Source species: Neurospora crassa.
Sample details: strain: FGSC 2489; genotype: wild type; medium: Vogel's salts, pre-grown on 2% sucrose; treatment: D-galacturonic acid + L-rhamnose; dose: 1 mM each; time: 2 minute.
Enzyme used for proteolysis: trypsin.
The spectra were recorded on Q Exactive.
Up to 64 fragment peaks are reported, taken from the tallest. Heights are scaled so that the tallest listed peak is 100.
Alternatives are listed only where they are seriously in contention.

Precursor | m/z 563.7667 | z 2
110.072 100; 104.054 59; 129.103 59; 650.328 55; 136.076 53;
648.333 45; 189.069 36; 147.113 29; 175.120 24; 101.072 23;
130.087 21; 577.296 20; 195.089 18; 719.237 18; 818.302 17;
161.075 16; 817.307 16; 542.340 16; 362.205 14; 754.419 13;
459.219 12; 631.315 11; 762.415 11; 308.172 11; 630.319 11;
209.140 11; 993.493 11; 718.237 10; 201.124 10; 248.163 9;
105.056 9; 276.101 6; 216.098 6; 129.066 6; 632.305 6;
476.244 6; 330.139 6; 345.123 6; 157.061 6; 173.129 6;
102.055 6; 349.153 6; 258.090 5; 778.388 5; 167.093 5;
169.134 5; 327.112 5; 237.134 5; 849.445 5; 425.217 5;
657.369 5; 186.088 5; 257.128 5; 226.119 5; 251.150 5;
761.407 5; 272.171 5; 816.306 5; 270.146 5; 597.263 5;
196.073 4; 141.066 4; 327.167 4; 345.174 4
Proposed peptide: YGQQPQSYR
Probability correct: 0.98
Modifications: none | Elemental formula: C49H71N15O16 | Calculated monoisotopic mass: 1125.5203 Da | Precursor mass error: -1.3 ppm | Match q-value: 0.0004 | Taxon: Neurospora crassa | Precursor neutral mass: 1125.519 Da | Residues whose order the peaks leave open: Y1-Q3, P5-Q6, S7-Y8
Ions assigned: 650.328 y5; 136.076 immonium Y; 175.120 y1; 101.072 immonium Q; 349.153 b3; 778.388 y6; 425.217 y3